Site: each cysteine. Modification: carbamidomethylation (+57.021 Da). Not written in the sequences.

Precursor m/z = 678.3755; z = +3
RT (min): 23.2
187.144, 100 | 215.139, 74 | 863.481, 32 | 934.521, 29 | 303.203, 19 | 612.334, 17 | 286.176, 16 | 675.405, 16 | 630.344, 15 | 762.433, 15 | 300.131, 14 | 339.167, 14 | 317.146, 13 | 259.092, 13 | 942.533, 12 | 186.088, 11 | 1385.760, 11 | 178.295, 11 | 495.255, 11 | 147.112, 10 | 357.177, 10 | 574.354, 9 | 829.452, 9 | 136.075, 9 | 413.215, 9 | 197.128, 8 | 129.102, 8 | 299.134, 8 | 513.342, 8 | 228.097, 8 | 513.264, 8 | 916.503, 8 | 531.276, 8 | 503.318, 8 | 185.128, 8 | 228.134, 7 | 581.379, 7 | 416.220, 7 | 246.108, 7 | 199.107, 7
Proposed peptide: TLASSAVPTGTLATSTASLGVK (confidence 99%)
Modifications: none
Calculated monoisotopic mass: 2032.1052 Da
Matched intensity: 76%
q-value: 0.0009
Order not fixed by the main ion series: T1-L2, S4-A6, P8-L12, S18-L19, G20-V21
Fragment assignments: y1-H2O (129.10), y1 (147.11), internal-LA (185.13), a2 (187.14), b2-H2O (197.13), internal-PT (199.11), b2 (215.14), internal-ASS-H2O (228.10), internal-ASS (246.11), b3 (286.18), y3 (303.20), internal-ASSA (317.15), internal-PTGT (357.18), y5 (503.32), b6-H2O (513.26), b6 (531.28), y6 (574.35), b7-H2O (612.33), b7 (630.34), y7 (675.41), y8 (762.43), y9 (863.48), y10-H2O (916.50), y10 (934.52), y15-H2O (1385.76)

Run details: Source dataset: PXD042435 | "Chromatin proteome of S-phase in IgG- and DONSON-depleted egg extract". The sample comes from Xenopus laevis. Sample conditions: material: egg extract replicating chromatin; fraction: band 08. Digestion protease: trypsin. What were the spectra measured on? Orbitrap Fusion Lumos.